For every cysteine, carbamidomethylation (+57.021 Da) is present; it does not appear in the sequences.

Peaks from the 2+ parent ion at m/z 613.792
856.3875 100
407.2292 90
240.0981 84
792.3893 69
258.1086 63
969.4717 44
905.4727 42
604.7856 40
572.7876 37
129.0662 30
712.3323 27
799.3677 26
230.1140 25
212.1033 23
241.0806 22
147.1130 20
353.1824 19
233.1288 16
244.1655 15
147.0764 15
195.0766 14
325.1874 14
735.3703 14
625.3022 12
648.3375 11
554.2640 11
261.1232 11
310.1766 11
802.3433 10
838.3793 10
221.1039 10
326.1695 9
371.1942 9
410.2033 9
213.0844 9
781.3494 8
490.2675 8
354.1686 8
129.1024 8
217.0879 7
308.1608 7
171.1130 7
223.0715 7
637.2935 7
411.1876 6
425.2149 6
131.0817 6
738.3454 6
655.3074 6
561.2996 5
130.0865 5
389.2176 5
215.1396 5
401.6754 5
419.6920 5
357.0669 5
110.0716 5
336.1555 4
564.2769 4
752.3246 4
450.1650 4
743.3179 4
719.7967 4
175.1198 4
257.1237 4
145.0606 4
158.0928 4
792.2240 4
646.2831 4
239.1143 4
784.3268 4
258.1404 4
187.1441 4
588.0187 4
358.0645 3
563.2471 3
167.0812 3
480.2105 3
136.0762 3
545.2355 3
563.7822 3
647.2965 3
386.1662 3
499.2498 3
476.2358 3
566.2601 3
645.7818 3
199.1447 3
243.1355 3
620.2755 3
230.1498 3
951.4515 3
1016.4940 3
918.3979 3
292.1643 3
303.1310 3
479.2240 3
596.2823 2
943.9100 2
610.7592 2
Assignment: QQ[+0.9840]IGSSAM[+15.9949]PYK
Reliability: fair
Also possible: Q[+0.9840]QIGSSAM[+15.9949]PYK [speculative]
Protein match: Adenylosuccinate lyase (ADSL, P30566)
Position in protein: 285-295
Taxon: Homo sapiens
Neutral mass: 1225.569 Da
Peak labels, assuming the first: 129.1024 (y1-H2O), 130.0865 (y1-NH3), 136.0762 (immonium Y), 145.0606 (internal GS), 147.1130 (y1), 171.1130 (internal IG), 215.1396 (internal Q[+0.9840]I-CO), 230.1140 (a2), 233.1288 (internal PY-CO), 240.0981 (b2-H2O), 241.0806 (b2-NH3), 243.1355 (internal Q[+0.9840]I), 258.1086 (b2), 261.1232 (internal PY), 292.1643 (y2-H2O), 303.1310 (internal GSSA), 310.1766 (y2), 353.1824 (b3-H2O), 354.1686 (b3-NH3), 371.1942 (b3), 389.2176 (y3-H2O), 407.2292 (y3), 410.2033 (b4-H2O), 411.1876 (b4-NH3), 419.6920 (y8-H2O++), 476.2358 (y9-H2O++), 490.2675 (y4-CH4SO), 554.2640 (y4), 561.2996 (y5-CH4SO), 604.7856 (prec-H2O++), 625.3022 (y5), 648.3375 (y6-CH4SO), 655.3074 (b7-H2O), 712.3323 (y6), 735.3703 (y7-CH4SO), 781.3494 (y7-H2O), 792.3893 (y8-CH4SO), 799.3677 (y7), 802.3433 (b8-H2O), 838.3793 (y8-H2O), 856.3875 (y8), 905.4727 (y9-CH4SO), 969.4717 (y9)

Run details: The biological source of the sample is Homo sapiens. Digestion protease: trypsin. Spectra were acquired by HCD fragmentation; the instrument was Q Exactive.